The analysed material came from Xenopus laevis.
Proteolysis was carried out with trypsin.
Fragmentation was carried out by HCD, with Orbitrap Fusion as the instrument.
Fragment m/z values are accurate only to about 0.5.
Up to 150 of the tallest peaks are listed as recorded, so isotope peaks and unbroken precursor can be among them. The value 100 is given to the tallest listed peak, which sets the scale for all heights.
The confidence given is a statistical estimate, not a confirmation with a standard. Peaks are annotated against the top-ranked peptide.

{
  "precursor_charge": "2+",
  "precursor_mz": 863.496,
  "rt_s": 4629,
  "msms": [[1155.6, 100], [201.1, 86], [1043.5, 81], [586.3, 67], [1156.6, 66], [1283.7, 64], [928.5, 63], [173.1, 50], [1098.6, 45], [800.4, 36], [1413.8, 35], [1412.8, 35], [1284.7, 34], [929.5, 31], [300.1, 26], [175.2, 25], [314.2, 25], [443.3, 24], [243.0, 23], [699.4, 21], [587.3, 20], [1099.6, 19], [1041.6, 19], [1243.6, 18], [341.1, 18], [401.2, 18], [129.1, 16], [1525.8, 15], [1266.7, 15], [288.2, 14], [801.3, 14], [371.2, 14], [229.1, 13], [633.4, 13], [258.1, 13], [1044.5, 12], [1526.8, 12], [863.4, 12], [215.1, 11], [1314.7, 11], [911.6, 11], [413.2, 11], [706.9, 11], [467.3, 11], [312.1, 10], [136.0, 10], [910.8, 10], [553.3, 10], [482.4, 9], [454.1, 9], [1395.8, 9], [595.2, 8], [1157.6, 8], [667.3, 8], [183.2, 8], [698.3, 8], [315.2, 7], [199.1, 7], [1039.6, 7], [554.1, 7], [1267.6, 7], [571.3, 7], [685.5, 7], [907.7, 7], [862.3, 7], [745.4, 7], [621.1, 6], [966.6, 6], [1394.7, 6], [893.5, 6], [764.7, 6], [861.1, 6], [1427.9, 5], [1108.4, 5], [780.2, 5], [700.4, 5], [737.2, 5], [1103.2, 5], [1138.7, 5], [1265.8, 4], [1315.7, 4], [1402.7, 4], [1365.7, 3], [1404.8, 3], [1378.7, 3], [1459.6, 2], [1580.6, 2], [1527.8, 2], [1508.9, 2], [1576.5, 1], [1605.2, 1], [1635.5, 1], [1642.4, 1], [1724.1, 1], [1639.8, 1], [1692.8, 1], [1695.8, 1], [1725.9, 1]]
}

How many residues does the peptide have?
It contains 16 residues.

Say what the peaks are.
173.1: a2 | 175.2: y1 | 183.2: b2-18 | 201.1: b2 | 288.2: y2 | 314.2: b3 | 401.2: y3 | 443.3: b4 | 553.3: b5-18 | 571.3: b5 | 586.3: y5 | 587.3: y5 isotope | 633.4: y12-18^2 | 667.3: b7-18 | 685.5: b7 | 699.4: y6 | 700.4: y6 isotope | 706.9: y13^2 | 800.4: y7 | 801.3: y7 isotope | 911.6: y8-17 | 928.5: y8 | 929.5: y8 isotope | 1041.6: y9 | 1098.6: y10 | 1099.6: y10 isotope | 1138.7: y11-17 | 1155.6: y11 | 1156.6: y11 isotope | 1265.8: y12-18 | 1266.7: y12-17 | 1267.6: y12-17 isotope | 1283.7: y12 | 1284.7: y12 isotope | 1394.7: y13-18 | 1395.8: y13-17 | 1412.8: y13 | 1413.8: y13 isotope | 1508.9: y14-17 | 1525.8: y14 | 1526.8: y14 isotope

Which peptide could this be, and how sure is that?
TVIEQGGIQTIGQLIR (firm, 99%)

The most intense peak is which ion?
Ion: y11. m/z: 1155.6. Corresponds to the last 11 residues (GGIQTIGQLIR), charge 1+.

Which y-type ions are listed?
y1, y2, y3, y5, y6, y7, y8, y9, y10, y11, y12, y13 and y14.

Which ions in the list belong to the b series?
b2, b3, b4, b5 and b7.